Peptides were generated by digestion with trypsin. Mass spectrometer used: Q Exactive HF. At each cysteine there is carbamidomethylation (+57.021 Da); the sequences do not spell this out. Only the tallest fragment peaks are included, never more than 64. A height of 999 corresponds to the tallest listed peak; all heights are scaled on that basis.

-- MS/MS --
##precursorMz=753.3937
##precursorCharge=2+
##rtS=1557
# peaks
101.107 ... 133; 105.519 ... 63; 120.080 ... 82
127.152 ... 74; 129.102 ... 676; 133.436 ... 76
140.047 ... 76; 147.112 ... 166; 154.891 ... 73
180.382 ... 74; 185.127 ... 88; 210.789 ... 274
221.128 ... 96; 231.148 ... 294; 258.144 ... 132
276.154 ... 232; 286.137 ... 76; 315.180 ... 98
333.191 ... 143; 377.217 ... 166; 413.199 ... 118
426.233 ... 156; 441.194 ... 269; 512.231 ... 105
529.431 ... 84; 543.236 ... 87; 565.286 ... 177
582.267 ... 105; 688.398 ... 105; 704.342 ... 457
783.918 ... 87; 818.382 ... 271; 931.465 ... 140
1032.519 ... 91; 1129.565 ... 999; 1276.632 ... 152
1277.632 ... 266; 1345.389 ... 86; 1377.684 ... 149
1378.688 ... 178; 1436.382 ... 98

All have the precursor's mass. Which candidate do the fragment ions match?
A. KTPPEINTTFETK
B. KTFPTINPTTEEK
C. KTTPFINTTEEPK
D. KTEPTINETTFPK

KTFPTINPTTEEK, option B. The matched b and y ions number 3 for A, 12 for B, 7 for C and 3 for D.

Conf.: 0.99
Explained peaks: 1129.565 y10, 129.102 y1-H2O, 704.342 y6, 818.382 y7, 276.154 y2, 1378.688 y12 13C, 565.286 y10++, 377.217 b3, 147.112 y1, 426.233 int PTIN, 1276.632 y11, 1377.684 y12, 931.465 y8, 101.107 a1, 258.144 y2-H2O, 688.398 b6, 1032.519 y9, 120.080 imm(F)